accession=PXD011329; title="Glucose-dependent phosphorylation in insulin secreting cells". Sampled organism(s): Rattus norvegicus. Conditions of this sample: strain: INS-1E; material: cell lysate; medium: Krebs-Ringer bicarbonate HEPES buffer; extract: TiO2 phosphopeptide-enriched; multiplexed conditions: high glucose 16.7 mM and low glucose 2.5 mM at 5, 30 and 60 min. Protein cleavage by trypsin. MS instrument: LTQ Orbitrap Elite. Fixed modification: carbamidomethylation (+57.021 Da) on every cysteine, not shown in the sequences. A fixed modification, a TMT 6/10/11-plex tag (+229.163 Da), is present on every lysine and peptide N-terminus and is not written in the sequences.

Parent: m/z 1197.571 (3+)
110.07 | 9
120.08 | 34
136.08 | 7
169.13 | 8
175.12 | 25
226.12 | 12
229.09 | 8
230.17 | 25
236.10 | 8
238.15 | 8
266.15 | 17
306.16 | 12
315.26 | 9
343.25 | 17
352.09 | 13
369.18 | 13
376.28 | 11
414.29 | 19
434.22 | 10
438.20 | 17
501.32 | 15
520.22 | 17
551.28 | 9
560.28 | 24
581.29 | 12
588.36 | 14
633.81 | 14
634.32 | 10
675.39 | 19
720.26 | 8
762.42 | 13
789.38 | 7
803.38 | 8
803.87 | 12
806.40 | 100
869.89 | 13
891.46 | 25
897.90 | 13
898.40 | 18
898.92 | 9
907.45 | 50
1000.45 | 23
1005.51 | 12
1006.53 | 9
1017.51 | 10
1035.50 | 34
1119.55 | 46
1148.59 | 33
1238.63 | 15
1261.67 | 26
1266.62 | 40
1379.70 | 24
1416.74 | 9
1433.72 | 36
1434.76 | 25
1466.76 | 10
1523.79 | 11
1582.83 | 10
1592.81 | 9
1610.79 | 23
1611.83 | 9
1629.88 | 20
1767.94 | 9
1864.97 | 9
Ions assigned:
y1 +R: 175.12
y2 +M: 306.16
y3 +Q: 434.22
y4 +F: 581.29
y6 +PQ: 806.40
y7 +T: 907.45
y8 +Q: 1035.50
y9 +L: 1148.59
y10 +I: 1261.67
y12 +GD: 1433.72
y15^2 +S[Phospho]PV: 898.92
b1 +I: 343.25
b2 +A: 414.29
b3 +S: 501.32
b4 +S: 588.36
b5 +S: 675.39
b6 +S: 762.42
b7 +E: 891.46
b8 +N: 1005.51
b9 +N: 1119.55
b10 +F: 1266.62
b11 +L: 1379.70
b14 +SGS: 1610.79
y6-NH3: 789.38
y14-H2O: 1611.83
a1: 315.26
a10: 1238.63
internal-PQ: 226.12
internal-NN: 229.09
internal-PSS[Phospho]: 352.09
internal-PVGD: 369.18
immonium F: 120.08
whole tag: 230.17
Sequence: IASSSSENNFLSGSPSS[Phospho]PVGDILQTPQFQMR - moderate, 80%; else IASSSSENNFLSGSPS[Phospho]SPVGDILQTPQFQMR - very weak, 10%
Same sequence; the site is what is uncertain.
From protein: Nuclear mitotic apparatus protein 1 (Numa1, F1LW91) | Location: 185-215